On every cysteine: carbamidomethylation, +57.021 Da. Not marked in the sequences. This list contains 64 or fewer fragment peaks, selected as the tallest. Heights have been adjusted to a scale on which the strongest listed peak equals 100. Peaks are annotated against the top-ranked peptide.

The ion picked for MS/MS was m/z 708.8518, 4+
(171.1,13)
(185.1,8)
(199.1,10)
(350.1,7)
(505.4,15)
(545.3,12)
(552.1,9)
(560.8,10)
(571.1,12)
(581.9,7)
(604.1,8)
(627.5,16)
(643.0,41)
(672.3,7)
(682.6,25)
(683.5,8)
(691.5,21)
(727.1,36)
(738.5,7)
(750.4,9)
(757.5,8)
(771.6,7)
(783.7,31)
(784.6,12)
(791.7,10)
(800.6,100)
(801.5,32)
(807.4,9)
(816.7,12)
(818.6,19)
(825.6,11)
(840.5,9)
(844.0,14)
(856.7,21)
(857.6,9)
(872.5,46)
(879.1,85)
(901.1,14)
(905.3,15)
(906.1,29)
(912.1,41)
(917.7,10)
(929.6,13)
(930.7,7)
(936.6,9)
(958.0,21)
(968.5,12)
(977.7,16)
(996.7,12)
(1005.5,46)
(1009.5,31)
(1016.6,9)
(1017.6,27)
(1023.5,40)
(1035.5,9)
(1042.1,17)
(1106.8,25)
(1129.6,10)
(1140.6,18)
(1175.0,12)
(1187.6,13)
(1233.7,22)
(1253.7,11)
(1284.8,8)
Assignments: 545.3 (y5); 801.5 (y8 +GAQ); 872.5 (y9 +A); 1009.5 (y10 +H); 505.4 (y10^2+); 1140.6 (y11 +M); 1253.7 (y12 +L); 727.1 (y14^2+ +AQ); 800.6 (y15^2+ +F); 604.1 (y17^3+ +PI); 977.7 (y19^2+ +GS); 1042.1 (y20^2+ +E); 1106.8 (y21^2+ +E); 1175.0 (y22^2+ +H); 783.7 (y22^3+); 840.5 (y24^3+ +AV); 879.1 (y25^3+ +D); 912.1 (y26^3+ +V); 199.1 (b2 +VV); 750.4 (b7); 936.6 (b9 +EG); 1023.5 (b10 +S); 560.8 (b11^2+ +P); 1233.7 (b12 +I); 1016.6 (b19^2+); 968.5 (y19-H2O^2+); 1005.5 (b10-H2O); 171.1 (a2)
Candidates:
- VVDAVHEEGSPIFAQLMHAGAQAQGNR, secure
Modifications: none | Neutral mass: 2831.378 Da

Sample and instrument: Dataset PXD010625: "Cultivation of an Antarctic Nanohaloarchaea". Recorded for this sample: run type: fraction series; organism: Candidatus Nanohaloarchaeum antarcticus with Halorubrum lacusprofundi (enrichment co-culture); material: cells (whole cell protein extract); extract: SDS-PAGE gel slice, in-gel trypsin digest; fraction: gel slice below 52 kDa. Proteins were digested with trypsin. These spectra were measured on Orbitrap Fusion Lumos. Fragment tolerance: 0.5 m/z.